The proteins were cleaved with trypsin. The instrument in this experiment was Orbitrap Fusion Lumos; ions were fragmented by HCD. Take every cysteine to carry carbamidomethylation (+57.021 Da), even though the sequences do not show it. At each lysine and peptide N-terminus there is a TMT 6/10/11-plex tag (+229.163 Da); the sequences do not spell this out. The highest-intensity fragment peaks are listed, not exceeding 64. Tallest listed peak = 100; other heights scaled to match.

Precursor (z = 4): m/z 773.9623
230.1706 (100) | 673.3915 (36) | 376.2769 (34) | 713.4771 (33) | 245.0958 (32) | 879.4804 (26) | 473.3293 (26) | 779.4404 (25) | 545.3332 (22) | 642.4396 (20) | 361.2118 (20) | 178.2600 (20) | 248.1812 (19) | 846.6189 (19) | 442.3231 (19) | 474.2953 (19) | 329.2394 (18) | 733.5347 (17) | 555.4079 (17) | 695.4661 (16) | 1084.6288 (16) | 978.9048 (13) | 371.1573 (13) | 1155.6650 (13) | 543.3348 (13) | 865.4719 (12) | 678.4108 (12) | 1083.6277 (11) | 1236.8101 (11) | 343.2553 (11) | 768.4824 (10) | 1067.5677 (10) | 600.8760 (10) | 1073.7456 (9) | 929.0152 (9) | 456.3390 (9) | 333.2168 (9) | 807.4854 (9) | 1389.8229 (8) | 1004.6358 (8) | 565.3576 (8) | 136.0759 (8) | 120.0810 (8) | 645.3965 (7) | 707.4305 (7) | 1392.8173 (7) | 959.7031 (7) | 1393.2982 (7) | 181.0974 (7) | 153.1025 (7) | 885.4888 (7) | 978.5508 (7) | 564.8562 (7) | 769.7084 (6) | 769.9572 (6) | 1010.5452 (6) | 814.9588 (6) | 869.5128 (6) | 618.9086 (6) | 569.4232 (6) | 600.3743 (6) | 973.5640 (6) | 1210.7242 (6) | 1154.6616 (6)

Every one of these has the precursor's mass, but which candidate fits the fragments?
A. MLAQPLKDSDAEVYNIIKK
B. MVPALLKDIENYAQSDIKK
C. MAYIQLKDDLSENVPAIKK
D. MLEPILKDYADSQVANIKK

Best fit: A
The b and y ions that match come to 22 for A, 4 for B, 4 for C and 5 for D.

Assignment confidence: firm, 99%
Peak annotations: 376.2769 = y1, 733.5347 = y2, 846.6189 = y3, 959.7031 = y4, 1073.7456 = y5, 1236.8101 = y6, 618.9086 = y6++, 768.4824 = y9++, 869.5128 = y11++, 1210.7242 = y15++, 807.4854 = y15+++, 361.2118 = b1, 474.2953 = b2, 545.3332 = b3, 673.3915 = b4, 678.4108 = b8++, 779.4404 = b10++, 814.9588 = b11++, 879.4804 = b12++, 929.0152 = b13++, 1010.5452 = b14++, 1067.5677 = b15++, 333.2168 = a1, 645.3965 = a4, 769.7084 = p-NH3++++, 885.4888 = internal PLKDSD, 136.0759 = imm. Y, 230.1706 = cleaved tag, 769.9572 = p-NH3++++ isotope